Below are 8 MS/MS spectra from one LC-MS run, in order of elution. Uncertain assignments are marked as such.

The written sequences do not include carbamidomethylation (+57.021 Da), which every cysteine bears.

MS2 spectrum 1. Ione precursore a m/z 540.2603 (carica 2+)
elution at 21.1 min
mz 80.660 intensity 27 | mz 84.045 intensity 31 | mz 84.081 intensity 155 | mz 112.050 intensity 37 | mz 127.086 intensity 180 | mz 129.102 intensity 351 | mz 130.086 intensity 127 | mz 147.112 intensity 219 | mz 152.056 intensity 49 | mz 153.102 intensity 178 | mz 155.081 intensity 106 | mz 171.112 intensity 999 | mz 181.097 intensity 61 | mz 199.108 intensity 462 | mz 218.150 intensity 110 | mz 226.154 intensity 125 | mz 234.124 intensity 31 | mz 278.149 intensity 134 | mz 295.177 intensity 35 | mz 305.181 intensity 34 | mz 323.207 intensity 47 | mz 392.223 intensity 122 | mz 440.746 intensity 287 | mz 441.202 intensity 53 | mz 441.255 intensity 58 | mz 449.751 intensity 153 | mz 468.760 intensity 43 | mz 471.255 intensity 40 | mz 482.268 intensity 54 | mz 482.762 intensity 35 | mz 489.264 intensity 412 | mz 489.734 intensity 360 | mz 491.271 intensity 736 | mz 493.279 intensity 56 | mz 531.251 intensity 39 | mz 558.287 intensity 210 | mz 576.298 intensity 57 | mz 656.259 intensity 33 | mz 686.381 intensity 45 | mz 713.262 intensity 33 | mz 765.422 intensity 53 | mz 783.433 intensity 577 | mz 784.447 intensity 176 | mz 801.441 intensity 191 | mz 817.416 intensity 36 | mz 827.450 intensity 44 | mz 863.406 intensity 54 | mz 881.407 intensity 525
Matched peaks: {"immonium K-NH3": 84.081, "y1-H2O": 129.102, "y1-NH3": 130.086, "y1": 147.112, "a2": 171.112, "b2-H2O": 181.097, "b2": 199.108, "y2": 218.150, "internal PK": 226.154, "b3-H2O": 278.149, "y3": 305.181, "internal PPK": 323.207, "y8-H3PO4^2": 392.223, "y9-H3PO4^2": 440.746, "y8^2": 441.202, "y5-H2O": 471.255, "y5": 489.264, "y9^2": 489.734, "prec-H3PO4^2": 491.271, "b5-H3PO4": 493.279, "prec-H2O^2": 531.251, "y6-H3PO4": 558.287, "y6": 656.259, "y7-H3PO4": 686.381, "y8-H3PO4": 783.433, "y8-H2O": 863.406, "y8": 881.407}
Top hit: TPPKS[Phospho]PSSAK
P(correct): 0.95
Modifications: phosphorylation on S5 | Chemical formula: C43H75N12O18P | Mass error: +0.1 ppm | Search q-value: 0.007

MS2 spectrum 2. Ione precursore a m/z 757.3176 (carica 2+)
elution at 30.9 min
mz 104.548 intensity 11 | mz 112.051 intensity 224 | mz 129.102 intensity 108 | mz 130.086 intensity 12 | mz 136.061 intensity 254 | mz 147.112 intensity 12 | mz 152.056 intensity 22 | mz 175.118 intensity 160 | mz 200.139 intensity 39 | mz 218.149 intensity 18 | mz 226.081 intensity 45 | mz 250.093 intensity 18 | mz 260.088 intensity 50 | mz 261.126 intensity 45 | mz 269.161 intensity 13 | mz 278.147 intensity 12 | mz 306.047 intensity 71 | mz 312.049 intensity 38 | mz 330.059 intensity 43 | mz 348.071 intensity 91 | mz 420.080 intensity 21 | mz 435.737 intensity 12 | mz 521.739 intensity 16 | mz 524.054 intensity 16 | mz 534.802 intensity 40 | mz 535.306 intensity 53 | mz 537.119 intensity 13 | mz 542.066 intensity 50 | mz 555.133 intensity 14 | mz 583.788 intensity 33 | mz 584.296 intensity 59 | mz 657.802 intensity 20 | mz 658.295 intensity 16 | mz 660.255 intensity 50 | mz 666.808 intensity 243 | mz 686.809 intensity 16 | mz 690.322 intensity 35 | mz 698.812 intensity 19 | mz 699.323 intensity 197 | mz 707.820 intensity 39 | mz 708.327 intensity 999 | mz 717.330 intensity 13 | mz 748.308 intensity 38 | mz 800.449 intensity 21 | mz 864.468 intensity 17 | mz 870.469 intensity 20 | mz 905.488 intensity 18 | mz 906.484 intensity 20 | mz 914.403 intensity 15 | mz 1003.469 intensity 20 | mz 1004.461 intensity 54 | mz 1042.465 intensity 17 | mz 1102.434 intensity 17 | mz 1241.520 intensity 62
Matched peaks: no ion series assigned
Top hit: unknown

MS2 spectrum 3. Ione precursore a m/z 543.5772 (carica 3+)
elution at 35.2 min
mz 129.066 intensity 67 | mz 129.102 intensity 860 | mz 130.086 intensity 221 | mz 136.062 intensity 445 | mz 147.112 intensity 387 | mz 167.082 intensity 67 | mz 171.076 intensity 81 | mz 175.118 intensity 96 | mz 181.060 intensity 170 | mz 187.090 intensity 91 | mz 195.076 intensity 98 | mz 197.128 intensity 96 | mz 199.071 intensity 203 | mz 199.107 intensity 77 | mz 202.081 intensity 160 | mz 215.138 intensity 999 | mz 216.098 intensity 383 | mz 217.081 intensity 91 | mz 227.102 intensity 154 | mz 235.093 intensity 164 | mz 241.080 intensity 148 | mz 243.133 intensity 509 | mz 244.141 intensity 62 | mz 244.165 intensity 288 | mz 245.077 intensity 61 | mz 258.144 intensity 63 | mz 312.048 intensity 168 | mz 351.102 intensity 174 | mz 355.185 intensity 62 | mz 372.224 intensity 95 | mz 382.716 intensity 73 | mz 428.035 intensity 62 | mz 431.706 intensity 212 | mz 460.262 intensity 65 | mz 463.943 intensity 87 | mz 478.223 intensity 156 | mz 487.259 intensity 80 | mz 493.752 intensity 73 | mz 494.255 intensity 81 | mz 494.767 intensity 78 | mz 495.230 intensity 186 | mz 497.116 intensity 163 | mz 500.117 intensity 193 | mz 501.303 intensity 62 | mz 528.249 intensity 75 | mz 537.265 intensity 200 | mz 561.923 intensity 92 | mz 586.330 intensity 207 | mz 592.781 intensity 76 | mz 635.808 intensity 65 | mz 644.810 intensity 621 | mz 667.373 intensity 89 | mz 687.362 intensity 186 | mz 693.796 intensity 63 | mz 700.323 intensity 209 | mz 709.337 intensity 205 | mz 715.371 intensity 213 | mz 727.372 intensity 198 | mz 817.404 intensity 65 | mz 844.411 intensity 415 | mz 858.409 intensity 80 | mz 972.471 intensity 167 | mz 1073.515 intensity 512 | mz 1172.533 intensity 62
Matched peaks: no ion series assigned
Top hit: not identified

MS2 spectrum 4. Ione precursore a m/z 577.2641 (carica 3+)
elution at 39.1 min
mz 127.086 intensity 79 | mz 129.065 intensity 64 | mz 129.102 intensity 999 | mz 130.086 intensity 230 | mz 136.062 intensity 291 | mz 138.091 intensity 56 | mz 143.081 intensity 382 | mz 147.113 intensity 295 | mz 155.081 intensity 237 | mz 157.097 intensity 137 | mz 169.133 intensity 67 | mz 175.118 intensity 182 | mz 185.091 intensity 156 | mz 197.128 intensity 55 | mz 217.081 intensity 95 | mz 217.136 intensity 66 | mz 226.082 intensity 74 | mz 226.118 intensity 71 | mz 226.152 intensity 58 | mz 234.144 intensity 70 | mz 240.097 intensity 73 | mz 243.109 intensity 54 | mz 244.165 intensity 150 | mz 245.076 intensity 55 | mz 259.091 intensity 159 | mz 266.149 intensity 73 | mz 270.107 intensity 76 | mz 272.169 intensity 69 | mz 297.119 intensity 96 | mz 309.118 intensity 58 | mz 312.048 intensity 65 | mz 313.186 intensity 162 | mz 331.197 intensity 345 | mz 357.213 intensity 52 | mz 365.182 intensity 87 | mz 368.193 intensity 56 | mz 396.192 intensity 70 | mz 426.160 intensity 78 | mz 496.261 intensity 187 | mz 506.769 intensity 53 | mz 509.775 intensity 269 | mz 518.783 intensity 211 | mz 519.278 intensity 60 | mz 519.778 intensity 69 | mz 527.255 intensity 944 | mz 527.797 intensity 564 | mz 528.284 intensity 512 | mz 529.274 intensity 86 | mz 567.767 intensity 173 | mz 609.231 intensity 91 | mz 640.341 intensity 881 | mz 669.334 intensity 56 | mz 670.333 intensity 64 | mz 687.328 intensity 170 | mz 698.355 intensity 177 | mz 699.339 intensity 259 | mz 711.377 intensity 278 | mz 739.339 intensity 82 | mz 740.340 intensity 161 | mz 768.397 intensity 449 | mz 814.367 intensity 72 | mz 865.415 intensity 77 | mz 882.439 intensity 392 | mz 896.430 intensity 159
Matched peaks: no ion series assigned
Top hit: unassigned

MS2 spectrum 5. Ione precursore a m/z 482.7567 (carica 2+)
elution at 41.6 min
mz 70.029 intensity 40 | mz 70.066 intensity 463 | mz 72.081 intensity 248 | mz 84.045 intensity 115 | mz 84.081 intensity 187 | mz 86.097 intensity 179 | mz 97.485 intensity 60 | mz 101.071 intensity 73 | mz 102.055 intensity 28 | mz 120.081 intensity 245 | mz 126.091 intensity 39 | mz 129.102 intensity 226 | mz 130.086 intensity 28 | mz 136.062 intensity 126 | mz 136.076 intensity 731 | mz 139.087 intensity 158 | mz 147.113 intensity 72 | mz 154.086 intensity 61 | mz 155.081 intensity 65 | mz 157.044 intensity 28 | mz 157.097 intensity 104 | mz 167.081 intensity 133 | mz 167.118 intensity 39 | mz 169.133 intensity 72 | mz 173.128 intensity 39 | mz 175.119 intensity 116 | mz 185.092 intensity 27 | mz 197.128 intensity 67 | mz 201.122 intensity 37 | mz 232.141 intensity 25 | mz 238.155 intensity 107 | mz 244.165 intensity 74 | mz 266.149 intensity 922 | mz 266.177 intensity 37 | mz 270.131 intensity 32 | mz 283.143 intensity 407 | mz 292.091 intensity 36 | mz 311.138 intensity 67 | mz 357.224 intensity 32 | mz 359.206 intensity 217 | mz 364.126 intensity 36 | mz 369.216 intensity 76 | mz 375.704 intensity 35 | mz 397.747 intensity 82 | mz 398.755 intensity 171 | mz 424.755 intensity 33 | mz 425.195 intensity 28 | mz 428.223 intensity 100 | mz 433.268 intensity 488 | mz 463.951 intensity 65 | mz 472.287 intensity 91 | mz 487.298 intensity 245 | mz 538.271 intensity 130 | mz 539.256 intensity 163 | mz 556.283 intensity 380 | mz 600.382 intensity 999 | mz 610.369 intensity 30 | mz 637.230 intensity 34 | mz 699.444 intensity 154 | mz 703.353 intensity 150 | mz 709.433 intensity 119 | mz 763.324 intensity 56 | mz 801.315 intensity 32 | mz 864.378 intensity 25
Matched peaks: no ion series assigned
Top hit: not identified

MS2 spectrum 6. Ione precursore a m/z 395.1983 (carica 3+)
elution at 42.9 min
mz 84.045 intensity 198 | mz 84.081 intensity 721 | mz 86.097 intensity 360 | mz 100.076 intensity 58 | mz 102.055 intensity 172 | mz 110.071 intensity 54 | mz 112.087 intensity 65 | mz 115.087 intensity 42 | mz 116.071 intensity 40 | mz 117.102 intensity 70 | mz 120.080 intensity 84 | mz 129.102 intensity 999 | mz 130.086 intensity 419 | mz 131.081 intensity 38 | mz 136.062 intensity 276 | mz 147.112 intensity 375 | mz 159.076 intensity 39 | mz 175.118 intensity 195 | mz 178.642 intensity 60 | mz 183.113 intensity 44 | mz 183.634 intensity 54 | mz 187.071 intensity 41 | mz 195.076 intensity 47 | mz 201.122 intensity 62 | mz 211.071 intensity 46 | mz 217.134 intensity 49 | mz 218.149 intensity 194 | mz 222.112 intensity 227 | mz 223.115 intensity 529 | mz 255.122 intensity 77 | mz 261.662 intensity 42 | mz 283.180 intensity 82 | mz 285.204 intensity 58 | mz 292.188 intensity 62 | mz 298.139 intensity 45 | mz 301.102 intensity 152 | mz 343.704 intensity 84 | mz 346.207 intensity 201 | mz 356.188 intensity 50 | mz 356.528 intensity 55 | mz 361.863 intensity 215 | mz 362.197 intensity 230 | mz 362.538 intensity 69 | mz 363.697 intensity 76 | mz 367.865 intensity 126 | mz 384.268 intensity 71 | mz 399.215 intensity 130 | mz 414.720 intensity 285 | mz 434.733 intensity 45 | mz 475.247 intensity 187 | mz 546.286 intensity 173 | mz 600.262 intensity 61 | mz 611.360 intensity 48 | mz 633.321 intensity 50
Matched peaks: {"immonium E-H2O": 84.045, "immonium K-NH3": 84.081, "immonium E": 102.055, "immonium R-NH3": 112.087, "y1-H2O": 129.102, "y1-NH3": 130.086, "y1": 147.112, "b3-H2O^2": 183.634, "y2-NH3": 201.122, "y2": 218.149, "b2": 285.204, "y4": 346.207, "prec-H3PO4^3": 362.538, "b3": 384.268, "b8-H3PO4^2": 399.215, "b9-H3PO4^2": 434.733, "y5": 475.247, "y6": 546.286, "b6-H3PO4": 611.360, "y7": 633.321}
Top hit: RKVS[Phospho]SAEGAAK
P(correct): 0.80
Alternatives: RKVSS[Phospho]AEGAAK (0.20)
The peaks do not settle the modification site.

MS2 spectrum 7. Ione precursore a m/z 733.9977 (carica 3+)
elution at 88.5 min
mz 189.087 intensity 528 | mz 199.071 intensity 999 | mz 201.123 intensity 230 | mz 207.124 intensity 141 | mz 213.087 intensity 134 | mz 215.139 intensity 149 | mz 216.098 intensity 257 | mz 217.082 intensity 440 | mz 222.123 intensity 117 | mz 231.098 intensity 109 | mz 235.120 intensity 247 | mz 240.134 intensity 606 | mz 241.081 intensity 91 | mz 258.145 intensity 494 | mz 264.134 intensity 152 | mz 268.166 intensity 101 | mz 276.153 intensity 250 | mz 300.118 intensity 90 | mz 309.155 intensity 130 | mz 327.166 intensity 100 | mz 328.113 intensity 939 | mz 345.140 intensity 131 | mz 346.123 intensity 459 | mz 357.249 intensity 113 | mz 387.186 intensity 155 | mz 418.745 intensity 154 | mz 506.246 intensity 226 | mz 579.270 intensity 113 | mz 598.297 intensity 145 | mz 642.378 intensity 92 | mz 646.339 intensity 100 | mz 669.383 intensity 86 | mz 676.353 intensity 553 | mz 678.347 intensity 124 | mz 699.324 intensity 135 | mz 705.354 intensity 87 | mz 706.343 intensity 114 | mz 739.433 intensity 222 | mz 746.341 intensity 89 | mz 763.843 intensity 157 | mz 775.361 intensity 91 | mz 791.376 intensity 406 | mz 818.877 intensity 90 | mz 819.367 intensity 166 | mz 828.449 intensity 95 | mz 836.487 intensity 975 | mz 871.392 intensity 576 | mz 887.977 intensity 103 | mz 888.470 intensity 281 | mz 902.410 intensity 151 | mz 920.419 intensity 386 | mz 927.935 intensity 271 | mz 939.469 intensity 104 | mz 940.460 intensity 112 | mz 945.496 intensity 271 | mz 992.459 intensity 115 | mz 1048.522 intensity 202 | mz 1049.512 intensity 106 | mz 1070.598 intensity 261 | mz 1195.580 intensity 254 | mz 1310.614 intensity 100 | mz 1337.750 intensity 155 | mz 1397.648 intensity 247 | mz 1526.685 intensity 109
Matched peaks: no ion series assigned
Top hit: unassigned

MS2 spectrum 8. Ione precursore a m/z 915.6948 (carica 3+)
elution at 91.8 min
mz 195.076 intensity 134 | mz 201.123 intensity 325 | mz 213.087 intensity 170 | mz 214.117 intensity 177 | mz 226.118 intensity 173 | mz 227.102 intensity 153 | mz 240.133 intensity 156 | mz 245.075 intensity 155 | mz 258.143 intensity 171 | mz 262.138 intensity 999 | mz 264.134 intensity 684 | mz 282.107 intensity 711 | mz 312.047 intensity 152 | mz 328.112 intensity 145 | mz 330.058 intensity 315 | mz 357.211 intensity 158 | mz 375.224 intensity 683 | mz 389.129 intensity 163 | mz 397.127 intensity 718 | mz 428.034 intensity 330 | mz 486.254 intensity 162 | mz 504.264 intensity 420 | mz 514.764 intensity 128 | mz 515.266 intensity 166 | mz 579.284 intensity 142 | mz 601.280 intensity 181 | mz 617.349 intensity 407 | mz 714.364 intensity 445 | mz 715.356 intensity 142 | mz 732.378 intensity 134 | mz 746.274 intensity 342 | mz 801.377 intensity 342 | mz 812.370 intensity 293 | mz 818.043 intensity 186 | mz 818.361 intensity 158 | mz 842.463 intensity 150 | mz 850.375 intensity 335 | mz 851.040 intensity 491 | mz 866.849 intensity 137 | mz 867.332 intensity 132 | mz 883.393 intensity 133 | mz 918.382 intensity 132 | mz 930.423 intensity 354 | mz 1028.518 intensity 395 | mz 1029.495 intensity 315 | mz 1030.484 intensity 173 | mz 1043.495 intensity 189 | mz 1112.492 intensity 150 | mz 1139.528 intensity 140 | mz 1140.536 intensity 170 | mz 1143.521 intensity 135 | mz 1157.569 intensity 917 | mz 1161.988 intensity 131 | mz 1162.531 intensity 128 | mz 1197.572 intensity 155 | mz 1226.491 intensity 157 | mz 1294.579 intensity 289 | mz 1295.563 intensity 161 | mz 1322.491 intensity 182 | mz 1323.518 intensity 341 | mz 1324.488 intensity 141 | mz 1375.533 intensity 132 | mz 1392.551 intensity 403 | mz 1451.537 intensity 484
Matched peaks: no ion series assigned
Top hit: unassigned

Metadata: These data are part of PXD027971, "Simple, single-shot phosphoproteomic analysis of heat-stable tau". Species in the dataset: Macaca mulatta and Rattus norvegicus. The sample: material: dorsolateral prefrontal cortex; time: 15.5 years of age; age group: young; extract: heat-stable fraction, TiO2 phosphopeptide enrichment. Enzymatic digestion was performed using trypsin. Spectra were acquired on Q Exactive.